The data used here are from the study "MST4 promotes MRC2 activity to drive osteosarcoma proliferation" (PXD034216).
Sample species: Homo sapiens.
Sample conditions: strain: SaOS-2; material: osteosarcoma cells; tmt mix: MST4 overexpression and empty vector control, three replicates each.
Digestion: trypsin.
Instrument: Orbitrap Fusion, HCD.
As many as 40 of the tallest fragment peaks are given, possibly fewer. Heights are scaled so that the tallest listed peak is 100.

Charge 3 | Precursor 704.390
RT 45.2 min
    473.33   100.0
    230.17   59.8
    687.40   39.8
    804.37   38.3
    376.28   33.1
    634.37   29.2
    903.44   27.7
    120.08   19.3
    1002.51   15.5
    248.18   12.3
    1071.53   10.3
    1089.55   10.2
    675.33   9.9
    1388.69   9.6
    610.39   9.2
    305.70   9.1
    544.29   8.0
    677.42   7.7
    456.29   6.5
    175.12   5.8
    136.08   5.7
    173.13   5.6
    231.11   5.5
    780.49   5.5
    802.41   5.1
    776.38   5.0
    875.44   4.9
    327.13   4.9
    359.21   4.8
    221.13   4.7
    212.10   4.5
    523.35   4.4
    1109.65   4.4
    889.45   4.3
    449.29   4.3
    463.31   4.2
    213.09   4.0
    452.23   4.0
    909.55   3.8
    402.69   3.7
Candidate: [+229.1629]-EQGMEVVSIEGIHPK[+229.1629]
How sure: secure
Protein match: Kelch-like ECH-associated protein 1 (KEAP1, Q14145) | Organism: Homo sapiens | Order taken from the database: Q2-G3, I9-E10
Peak identities:
ion	m/z
y2	473.33
whole tag	230.17
b5	804.37
y1	376.28
b6	903.44
b7	1002.51
b8-18	1071.53
b8	1089.55
b4	675.33
b11	1388.69
y3	610.39
y3^2+	305.70
b3	544.29
y5	780.49
a5	776.38
b1	359.21
y8	1109.65